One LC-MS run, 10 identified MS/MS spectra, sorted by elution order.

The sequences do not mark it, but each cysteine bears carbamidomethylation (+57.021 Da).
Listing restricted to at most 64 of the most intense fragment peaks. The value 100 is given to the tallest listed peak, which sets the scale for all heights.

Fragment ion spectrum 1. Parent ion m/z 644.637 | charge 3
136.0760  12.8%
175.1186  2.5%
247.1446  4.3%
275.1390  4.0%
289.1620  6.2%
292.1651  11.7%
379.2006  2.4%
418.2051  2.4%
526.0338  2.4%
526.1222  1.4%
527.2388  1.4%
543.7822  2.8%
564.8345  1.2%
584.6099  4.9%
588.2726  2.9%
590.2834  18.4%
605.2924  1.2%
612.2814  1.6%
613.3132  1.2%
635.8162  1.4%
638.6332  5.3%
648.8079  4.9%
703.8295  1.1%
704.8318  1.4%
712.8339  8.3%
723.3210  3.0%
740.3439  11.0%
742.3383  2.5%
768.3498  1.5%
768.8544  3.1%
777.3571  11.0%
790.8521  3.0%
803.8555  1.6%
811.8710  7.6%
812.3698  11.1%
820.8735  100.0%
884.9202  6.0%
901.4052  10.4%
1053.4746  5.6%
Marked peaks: 175.1186 -> y1 +R, 289.1620 -> y3 +GG, 418.2051 -> y4 +E, 612.2814 -> y6 +GH, 740.3439 -> y7 +Q, 1053.4746 -> y10 +PTD, 527.2388 -> y10^2, 605.2924 -> y11^2 +R, 648.8079 -> y12^2 +S, 712.8339 -> y13^2 +Q, 777.3571 -> y14^2 +E, 820.8735 -> y15^2 +S, 884.9202 -> y16^2 +K, 590.2834 -> y16^3, 292.1651 -> b2 +YK, 379.2006 -> b3 +S, 723.3210 -> b6 +EQS, 703.8295 -> y13-H2O^2, 768.3498 -> y14-H2O^2, 768.8544 -> y14-NH3^2, 811.8710 -> y15-H2O^2, 812.3698 -> y15-NH3^2, 275.1390 -> b2-NH3, 588.2726 -> b10-NH3^2, 638.6332 -> precursor-H2O^3, 136.0760 -> Y immonium
Proposed peptide: YKSEQSRPTDQGHEGGR
Conf.: 99%
Share of listed intensity explained: 86%; Species: Frankia alni

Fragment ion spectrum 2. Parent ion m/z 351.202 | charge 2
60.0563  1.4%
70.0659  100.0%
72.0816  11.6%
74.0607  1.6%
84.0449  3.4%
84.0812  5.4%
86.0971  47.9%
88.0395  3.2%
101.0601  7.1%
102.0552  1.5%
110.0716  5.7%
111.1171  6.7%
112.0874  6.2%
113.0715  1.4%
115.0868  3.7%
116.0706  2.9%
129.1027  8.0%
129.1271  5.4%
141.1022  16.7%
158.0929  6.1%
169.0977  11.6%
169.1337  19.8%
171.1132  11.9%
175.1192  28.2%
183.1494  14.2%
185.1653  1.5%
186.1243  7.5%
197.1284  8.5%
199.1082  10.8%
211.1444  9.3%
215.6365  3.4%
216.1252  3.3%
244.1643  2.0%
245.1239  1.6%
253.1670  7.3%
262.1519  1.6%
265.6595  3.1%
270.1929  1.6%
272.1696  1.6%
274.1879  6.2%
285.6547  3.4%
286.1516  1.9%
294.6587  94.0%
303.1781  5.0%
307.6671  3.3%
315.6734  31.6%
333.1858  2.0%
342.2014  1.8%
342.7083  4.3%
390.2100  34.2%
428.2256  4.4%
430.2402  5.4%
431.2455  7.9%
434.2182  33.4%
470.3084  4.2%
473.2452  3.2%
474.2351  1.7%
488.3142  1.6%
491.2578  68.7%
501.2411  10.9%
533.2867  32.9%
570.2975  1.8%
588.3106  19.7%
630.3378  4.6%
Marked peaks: 175.1192 -> y1 +R, 262.1519 -> y2 +S, 333.1858 -> y3 +A, 390.2100 -> y4 +G, 491.2578 -> y5 +T, 588.3106 -> y6 +P, 294.6587 -> y6^2, 211.1444 -> b2 +LP, 158.0929 -> y1-NH3, 245.1239 -> y2-NH3, 473.2452 -> y5-H2O, 474.2351 -> y5-NH3, 570.2975 -> y6-H2O, 285.6547 -> y6-H2O^2, 183.1494 -> a2, 171.1132 -> int(PT-CO), 199.1082 -> int(PT), 70.0659 -> P immonium, 74.0607 -> T immonium, 86.0971 -> L/I immonium, 112.0874 -> R-NH3 immonium
Proposed peptide: LPTGASR
Conf.: 99%
Share of listed intensity explained: 60%; Species: Frankia alni

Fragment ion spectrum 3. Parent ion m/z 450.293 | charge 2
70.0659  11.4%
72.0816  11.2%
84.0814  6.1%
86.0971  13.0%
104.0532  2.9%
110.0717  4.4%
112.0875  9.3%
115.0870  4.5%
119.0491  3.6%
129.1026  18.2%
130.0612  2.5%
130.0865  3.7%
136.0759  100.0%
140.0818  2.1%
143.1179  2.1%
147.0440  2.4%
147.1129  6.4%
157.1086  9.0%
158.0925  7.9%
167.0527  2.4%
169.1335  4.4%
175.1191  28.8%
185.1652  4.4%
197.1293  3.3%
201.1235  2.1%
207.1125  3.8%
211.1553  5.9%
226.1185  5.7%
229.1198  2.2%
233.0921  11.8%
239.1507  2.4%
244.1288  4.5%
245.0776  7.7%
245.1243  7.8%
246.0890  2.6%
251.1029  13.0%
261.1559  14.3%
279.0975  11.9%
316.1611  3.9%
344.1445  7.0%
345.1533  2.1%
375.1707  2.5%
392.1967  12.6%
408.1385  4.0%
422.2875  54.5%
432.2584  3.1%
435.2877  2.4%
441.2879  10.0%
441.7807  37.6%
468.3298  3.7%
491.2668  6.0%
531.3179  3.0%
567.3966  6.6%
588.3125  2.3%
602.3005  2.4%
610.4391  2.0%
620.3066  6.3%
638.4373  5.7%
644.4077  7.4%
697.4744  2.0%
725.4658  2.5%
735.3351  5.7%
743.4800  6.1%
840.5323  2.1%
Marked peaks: 175.1191 -> y1 +R, 432.2584 -> y4 +VAS, 531.3179 -> y5 +V, 644.4077 -> y6 +L, 743.4800 -> y7 +V, 468.3298 -> b4, 567.3966 -> b5 +V, 638.4373 -> b6 +A, 725.4658 -> b7 +S, 157.1086 -> y1-H2O, 158.0925 -> y1-NH3, 245.1243 -> y2-NH3, 316.1611 -> y3-NH3, 239.1507 -> b2-NH3, 610.4391 -> a6, 697.4744 -> a7, 441.2879 -> precursor-H2O^2, 441.7807 -> precursor-NH3^2, 72.0816 -> V immonium, 86.0971 -> L/I immonium, 112.0875 -> R-NH3 immonium
Proposed peptide: RVLVVASR
Conf.: 99%
Share of listed intensity explained: 32%; Species: Frankia alni
Probable second peptide in the scan: YDEVMNK [z=2] - 147.1129 -> y1, 261.1559 -> y2, 279.0975 -> b2, 392.1967 -> y3, 408.1385 -> b3, 491.2668 -> y4, 620.3066 -> y5, 735.3351 -> y6

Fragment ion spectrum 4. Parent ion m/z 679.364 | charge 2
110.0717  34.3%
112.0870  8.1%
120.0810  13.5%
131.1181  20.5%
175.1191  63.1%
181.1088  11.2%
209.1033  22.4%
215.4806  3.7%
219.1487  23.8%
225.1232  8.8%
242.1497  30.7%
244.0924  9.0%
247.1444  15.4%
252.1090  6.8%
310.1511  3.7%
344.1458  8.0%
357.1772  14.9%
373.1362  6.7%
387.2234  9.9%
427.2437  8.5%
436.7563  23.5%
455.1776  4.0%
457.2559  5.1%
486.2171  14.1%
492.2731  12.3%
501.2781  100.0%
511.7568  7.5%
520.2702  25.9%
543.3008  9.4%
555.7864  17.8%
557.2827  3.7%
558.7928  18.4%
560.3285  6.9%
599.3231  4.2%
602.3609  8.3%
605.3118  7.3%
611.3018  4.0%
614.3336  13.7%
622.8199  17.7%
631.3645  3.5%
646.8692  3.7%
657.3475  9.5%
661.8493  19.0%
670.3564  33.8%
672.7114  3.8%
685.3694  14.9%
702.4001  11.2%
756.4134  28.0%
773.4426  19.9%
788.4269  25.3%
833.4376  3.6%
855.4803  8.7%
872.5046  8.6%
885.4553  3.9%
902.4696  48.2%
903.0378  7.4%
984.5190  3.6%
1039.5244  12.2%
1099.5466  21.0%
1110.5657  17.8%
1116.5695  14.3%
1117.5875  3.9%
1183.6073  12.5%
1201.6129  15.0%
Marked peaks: 175.1191 -> y1 +R, 560.3285 -> y5, 631.3645 -> y6 +A, 702.4001 -> y7 +A, 773.4426 -> y8 +A, 387.2234 -> y8^2, 872.5046 -> y9 +V, 436.7563 -> y9^2, 501.2781 -> y10^2 +E, 1116.5695 -> y11 +D, 558.7928 -> y11^2, 622.8199 -> y12^2 +Q, 242.1497 -> b2 +LQ, 357.1772 -> b3 +D, 486.2171 -> b4 +E, 1183.6073 -> b12, 543.3008 -> y5-NH3, 614.3336 -> y6-NH3, 685.3694 -> y7-NH3, 756.4134 -> y8-NH3, 855.4803 -> y9-NH3, 984.5190 -> y10-NH3, 492.2731 -> y10-H2O^2, 1099.5466 -> y11-NH3, 225.1232 -> b2-NH3, 670.3564 -> precursor-H2O^2, 244.0924 -> int(QD), 344.1458 -> int(DEV), 373.1362 -> int(QDE), 112.0870 -> R-NH3 immonium
Proposed peptide: LQDEVAAATAGRR
Conf.: 99%
Share of listed intensity explained: 57%; Species: Frankia alni

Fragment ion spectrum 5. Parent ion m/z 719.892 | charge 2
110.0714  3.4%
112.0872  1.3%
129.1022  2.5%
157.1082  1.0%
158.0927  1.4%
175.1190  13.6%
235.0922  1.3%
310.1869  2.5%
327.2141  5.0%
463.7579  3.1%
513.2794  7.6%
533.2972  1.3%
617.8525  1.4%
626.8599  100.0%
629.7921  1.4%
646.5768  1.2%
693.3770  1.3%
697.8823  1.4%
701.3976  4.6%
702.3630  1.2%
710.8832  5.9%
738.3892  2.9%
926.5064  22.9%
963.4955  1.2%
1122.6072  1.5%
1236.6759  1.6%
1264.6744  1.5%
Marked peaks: 175.1190 -> y1 +R, 533.2972 -> y5, 701.3976 -> y7 +PA, 926.5064 -> y10 +PGA, 463.7579 -> y10^2, 626.8599 -> y13^2 +IGR, 513.2794 -> b5, 738.3892 -> b8 +PGA, 963.4955 -> b11 +PAG, 1264.6744 -> b14 +TSL, 157.1082 -> y1-H2O, 158.0927 -> y1-NH3, 1122.6072 -> y12-NH3, 617.8525 -> y13-H2O^2, 1236.6759 -> a14, 710.8832 -> precursor-H2O^2, 327.2141 -> int(IGR), 112.0872 -> R-NH3 immonium
Proposed peptide: ADIGRPGAPAGTSLR
Conf.: 90%
Share of listed intensity explained: 92%; Species: Frankia alni

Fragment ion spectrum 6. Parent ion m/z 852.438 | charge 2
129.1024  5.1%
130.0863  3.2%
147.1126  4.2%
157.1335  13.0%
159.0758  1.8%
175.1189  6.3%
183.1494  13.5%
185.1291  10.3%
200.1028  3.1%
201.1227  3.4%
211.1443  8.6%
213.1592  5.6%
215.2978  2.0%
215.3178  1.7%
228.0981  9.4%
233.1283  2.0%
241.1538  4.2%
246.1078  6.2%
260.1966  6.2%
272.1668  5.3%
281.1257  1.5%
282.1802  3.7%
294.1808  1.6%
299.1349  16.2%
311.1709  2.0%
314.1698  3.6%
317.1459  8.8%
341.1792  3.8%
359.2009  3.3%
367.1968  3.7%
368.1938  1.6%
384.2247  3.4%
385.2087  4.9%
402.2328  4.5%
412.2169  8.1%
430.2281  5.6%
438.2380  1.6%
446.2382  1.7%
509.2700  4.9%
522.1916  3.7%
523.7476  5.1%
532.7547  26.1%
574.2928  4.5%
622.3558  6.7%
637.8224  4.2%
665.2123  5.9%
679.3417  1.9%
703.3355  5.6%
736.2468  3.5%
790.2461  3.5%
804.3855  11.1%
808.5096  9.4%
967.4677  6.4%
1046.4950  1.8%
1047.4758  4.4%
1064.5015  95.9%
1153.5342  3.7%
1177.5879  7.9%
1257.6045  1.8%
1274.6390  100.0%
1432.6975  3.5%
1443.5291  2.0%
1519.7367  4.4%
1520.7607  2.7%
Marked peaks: 175.1189 -> y1 +R, 359.2009 -> y3 +SP, 446.2382 -> y4 +S, 574.2928 -> y5 +Q, 703.3355 -> y6 +E, 804.3855 -> y7 +T, 1064.5015 -> y9 +PY, 532.7547 -> y9^2, 1177.5879 -> y10 +L, 1274.6390 -> y11 +P, 637.8224 -> y11^2, 1519.7367 -> y14 +SGT, 185.1291 -> b2 +AL, 430.2281 -> b5 +SGT, 1432.6975 -> b14, 1046.4950 -> y9-H2O, 1047.4758 -> y9-NH3, 523.7476 -> y9-H2O^2, 1257.6045 -> y11-NH3, 679.3417 -> y12-H2O^2, 311.1709 -> b4-H2O, 412.2169 -> b5-H2O, 509.2700 -> b6-H2O, 622.3558 -> b7-H2O, 157.1335 -> a2, 402.2328 -> a5, 159.0758 -> int(GT), 183.1494 -> int(PL-CO), 201.1227 -> int(LS), 211.1443 -> int(PL), 228.0981 -> int(SGT-H2O), 246.1078 -> int(SGT)
Proposed peptide: ALSGTPLPYTEQSSPR
Conf.: 99%
Share of listed intensity explained: 74%; Species: Frankia alni

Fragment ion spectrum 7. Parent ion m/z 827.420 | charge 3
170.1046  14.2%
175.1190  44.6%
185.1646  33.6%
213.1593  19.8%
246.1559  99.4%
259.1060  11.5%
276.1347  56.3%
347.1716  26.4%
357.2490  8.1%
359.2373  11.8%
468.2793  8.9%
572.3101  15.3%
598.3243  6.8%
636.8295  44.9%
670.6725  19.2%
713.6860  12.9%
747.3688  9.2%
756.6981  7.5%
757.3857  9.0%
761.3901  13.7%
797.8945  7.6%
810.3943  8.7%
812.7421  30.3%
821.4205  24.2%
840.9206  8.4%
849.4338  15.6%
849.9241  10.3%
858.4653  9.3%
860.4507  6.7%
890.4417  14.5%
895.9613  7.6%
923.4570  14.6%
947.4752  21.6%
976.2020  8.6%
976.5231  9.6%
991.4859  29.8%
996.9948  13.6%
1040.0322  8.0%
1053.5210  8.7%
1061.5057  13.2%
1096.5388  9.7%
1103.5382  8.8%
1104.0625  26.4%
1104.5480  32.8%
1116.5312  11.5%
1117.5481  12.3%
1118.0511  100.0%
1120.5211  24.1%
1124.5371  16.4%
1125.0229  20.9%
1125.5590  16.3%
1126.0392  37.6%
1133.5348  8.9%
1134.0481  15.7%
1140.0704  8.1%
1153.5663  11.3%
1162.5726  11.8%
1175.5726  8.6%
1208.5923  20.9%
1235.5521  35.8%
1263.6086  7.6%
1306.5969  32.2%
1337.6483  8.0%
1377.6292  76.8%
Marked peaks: 175.1190 -> y1 +R, 246.1559 -> y2 +A, 858.4653 -> y8, 572.3101 -> y10^2 +RE, 636.8295 -> y11^2 +E, 713.6860 -> y18^3, 756.6981 -> y19^3 +E, 213.1593 -> b2 +LV, 923.4570 -> b8, 1208.5923 -> b10 +RE, 1337.6483 -> b11 +E, 747.3688 -> b12^2 +R, 1053.5210 -> b18^2, 1118.0511 -> b19^2 +E, 1153.5663 -> b20^2 +A, 996.9948 -> y17-NH3^2, 1061.5057 -> y18-NH3^2, 1126.0392 -> y19-NH3^2, 1175.5726 -> y20-NH3^2, 185.1646 -> a2, 821.4205 -> precursor-H2O^3
Proposed peptide: LVEEFSFAREERETLTPAEAR
Conf.: 90%
Share of listed intensity explained: 43%; Species: Frankia alni

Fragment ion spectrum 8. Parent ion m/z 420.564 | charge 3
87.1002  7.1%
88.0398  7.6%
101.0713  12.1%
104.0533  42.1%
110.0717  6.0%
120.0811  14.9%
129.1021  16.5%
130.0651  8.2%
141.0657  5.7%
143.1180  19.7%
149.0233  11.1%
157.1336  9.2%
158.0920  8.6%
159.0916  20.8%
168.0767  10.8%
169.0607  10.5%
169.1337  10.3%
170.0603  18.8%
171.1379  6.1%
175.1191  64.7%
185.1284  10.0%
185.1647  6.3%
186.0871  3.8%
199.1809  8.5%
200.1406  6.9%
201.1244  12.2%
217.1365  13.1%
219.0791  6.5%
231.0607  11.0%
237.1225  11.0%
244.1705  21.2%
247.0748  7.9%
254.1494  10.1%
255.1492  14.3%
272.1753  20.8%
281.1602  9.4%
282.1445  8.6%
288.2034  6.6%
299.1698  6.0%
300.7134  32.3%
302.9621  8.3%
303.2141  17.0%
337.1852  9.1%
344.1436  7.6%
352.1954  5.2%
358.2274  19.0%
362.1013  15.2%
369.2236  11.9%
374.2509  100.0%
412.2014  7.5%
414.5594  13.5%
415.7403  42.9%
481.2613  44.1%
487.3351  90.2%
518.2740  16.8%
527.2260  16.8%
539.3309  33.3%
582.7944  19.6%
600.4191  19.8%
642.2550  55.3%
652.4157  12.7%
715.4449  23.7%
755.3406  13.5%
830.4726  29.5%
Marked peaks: 175.1191 -> y1 +R, 303.2141 -> y2 +K, 374.2509 -> y3 +A, 487.3351 -> y4 +L, 244.1705 -> y4^2, 600.4191 -> y5 +L, 300.7134 -> y5^2, 715.4449 -> y6 +D, 358.2274 -> y6^2, 830.4726 -> y7 +D, 415.7403 -> y7^2, 481.2613 -> y8^2 +M, 186.0871 -> b2 +QG, 299.1698 -> b3 +L, 168.0767 -> b2-H2O, 169.0607 -> b2-NH3, 281.1602 -> b3-H2O, 282.1445 -> b3-NH3, 412.2014 -> b4-H2O, 527.2260 -> b5-H2O, 642.2550 -> b6-H2O, 755.3406 -> b7-H2O, 101.0713 -> a1, 158.0920 -> a2, 414.5594 -> precursor-H2O^3, 157.1336 -> int(LA-CO), 185.1284 -> int(LA), 200.1406 -> int(AK), 219.0791 -> int(MD-CO), 231.0607 -> int(DD), 247.0748 -> int(MD), 344.1436 -> int(DDL), 362.1013 -> int(MDD), 88.0398 -> D immonium, 104.0533 -> M immonium
Proposed peptide: QGLMDDLLAKR
Conf.: 99%
Share of listed intensity explained: 69%; Species: Frankia alni

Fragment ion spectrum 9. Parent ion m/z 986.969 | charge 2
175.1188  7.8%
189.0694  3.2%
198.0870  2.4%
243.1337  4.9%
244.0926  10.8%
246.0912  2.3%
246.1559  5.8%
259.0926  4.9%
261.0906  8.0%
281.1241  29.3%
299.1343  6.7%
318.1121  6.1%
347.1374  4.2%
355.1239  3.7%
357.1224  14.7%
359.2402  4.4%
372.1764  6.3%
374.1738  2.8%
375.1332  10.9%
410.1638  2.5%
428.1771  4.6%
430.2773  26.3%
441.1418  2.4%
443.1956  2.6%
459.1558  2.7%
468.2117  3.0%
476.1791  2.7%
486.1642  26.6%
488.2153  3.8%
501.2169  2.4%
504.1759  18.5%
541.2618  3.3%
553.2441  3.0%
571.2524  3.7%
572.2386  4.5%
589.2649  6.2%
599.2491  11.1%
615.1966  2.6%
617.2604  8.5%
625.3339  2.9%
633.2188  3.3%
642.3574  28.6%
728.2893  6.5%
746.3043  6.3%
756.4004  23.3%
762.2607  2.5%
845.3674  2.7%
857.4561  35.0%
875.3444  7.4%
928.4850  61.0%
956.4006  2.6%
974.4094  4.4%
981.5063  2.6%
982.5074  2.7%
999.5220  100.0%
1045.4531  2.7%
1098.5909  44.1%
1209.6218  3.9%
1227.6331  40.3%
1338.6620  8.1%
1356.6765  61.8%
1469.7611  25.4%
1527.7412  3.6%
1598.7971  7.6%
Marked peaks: 175.1188 -> y1 +R, 246.1559 -> y2 +A, 359.2402 -> y3 +L, 430.2773 -> y4 +A, 642.3574 -> y6 +PD, 756.4004 -> y7 +N, 857.4561 -> y8 +T, 928.4850 -> y9 +A, 999.5220 -> y10 +A, 1098.5909 -> y11 +V, 1227.6331 -> y12 +E, 1356.6765 -> y13 +E, 1469.7611 -> y14 +I, 1598.7971 -> y15 +E, 244.0926 -> b3 +EGG, 375.1332 -> b4 +M, 504.1759 -> b5 +E, 617.2604 -> b6 +I, 746.3043 -> b7 +E, 875.3444 -> b8 +E, 974.4094 -> b9 +V, 1045.4531 -> b10 +A, 625.3339 -> y6-NH3, 981.5063 -> y10-H2O, 1209.6218 -> y12-H2O, 1338.6620 -> y13-H2O, 357.1224 -> b4-H2O, 486.1642 -> b5-H2O, 599.2491 -> b6-H2O, 728.2893 -> b7-H2O, 956.4006 -> b9-H2O, 347.1374 -> a4, 476.1791 -> a5, 589.2649 -> a6, 189.0694 -> int(GM), 243.1337 -> int(EI), 246.0912 -> int(GGM), 259.0926 -> int(EE), 261.0906 -> int(ME), 318.1121 -> int(GME), 372.1764 -> int(EIE), 374.1738 -> int(MEI), 428.1771 -> int(TNPD), 501.2169 -> int(EIEE), 982.5074 -> y10-H2O M+1
Proposed peptide: EGGMEIEEVAATNPDALAR
Conf.: 99%
Share of listed intensity explained: 89%; Species: Frankia alni

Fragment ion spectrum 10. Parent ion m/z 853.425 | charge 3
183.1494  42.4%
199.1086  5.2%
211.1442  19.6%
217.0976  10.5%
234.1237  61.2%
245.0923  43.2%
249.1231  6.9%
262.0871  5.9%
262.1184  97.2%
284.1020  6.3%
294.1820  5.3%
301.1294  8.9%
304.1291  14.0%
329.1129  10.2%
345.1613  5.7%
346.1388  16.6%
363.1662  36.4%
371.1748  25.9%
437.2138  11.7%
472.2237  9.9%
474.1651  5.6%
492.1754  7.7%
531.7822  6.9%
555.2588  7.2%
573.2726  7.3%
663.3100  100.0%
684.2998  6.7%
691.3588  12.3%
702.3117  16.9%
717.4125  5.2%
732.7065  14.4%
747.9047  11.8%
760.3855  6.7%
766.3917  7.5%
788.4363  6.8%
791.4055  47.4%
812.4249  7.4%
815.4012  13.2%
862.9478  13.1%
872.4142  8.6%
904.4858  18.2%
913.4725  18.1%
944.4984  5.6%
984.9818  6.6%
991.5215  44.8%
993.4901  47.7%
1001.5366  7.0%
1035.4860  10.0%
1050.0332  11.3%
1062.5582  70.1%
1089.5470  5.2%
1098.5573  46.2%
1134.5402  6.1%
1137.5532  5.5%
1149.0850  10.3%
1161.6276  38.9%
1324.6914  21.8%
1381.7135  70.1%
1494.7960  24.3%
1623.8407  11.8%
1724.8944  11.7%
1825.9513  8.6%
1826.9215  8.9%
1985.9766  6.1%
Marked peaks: 437.2138 -> y3 +FDR, 663.3100 -> y5 +PE, 791.4055 -> y6 +K, 904.4858 -> y7 +I, 991.5215 -> y8 +S, 1062.5582 -> y9 +A, 531.7822 -> y9^2, 1161.6276 -> y10 +V, 1324.6914 -> y11 +Y, 1381.7135 -> y12 +G, 691.3588 -> y12^2, 1494.7960 -> y13 +L, 747.9047 -> y13^2, 1623.8407 -> y14 +E, 812.4249 -> y14^2, 1724.8944 -> y15 +T, 862.9478 -> y15^2, 1825.9513 -> y16 +T, 913.4725 -> y16^2, 1985.9766 -> y17 +C, 993.4901 -> y17^2, 1050.0332 -> y18^2 +I, 1098.5573 -> y19^2 +P, 732.7065 -> y19^3, 1149.0850 -> y20^2 +T, 766.3917 -> y20^3, 262.1184 -> b2 +NF, 363.1662 -> b3 +T, 984.9818 -> y17-NH3^2, 1089.5470 -> y19-H2O^2, 245.0923 -> b2-NH3, 346.1388 -> b3-NH3, 234.1237 -> a2, 183.1494 -> int(PI-CO), 199.1086 -> int(TP), 211.1442 -> int(PI), 249.1231 -> int(FT), 262.0871 -> int(CT), 371.1748 -> int(PIC), 472.2237 -> int(TPIC), 492.1754 -> int(CTTE), 573.2726 -> int(PICTT), 702.3117 -> int(PICTTE)
Proposed peptide: NFTPICTTELGYVASIKPEFDR
Conf.: 99%
Share of listed intensity explained: 87%; Species: Frankia alni

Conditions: The sample under study is from Frankia alni ACN14a. Conditions of this sample: strain: ACN14a. Digested with trypsin. Spectra from Q Exactive.